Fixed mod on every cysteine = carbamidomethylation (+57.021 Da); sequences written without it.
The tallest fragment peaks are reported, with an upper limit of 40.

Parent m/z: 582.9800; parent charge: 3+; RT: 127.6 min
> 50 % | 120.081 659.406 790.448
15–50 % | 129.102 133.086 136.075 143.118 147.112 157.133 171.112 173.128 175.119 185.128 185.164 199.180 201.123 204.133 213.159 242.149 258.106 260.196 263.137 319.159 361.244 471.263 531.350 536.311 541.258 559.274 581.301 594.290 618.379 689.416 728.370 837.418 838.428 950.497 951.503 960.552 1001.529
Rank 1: STGEALVQ(+0.98)GLMGAAVTLK [highly likely] or STGEALVQGLMGAAVTLK isolated at M+1 [less likely]
Deamidation and a 13C precursor both add about 1 Da.
Modified residues: deamidation on Q8
Calculated monoisotopic mass: 1745.9233 Da
Backbone bonds with an ion: 8 of 17
Precursor neutral mass: 1745.918 Da
Residues the ladder does not order: S1-L6, V7-Q8, G9-L10, G12-A13, A14-V15
Peak assignments for the first candidate: 129.102 (y1-H2O), 147.112 (y1), 242.149 (int(AAV)), 258.106 (int(GEA)), 260.196 (y2), 361.244 (y3), 531.350 (y5), 541.258 (b6-H2O), 559.274 (b6), 659.406 (y7), 790.448 (y8), 960.552 (y10)

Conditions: Sample species: Homo sapiens. Experimental condition: run type: fraction series; strain: HEK293; material: cells; dose: 1 mg peptide; fraction: 03. The peptides come from proteins digested with trypsin. The spectra were recorded with HCD fragmentation.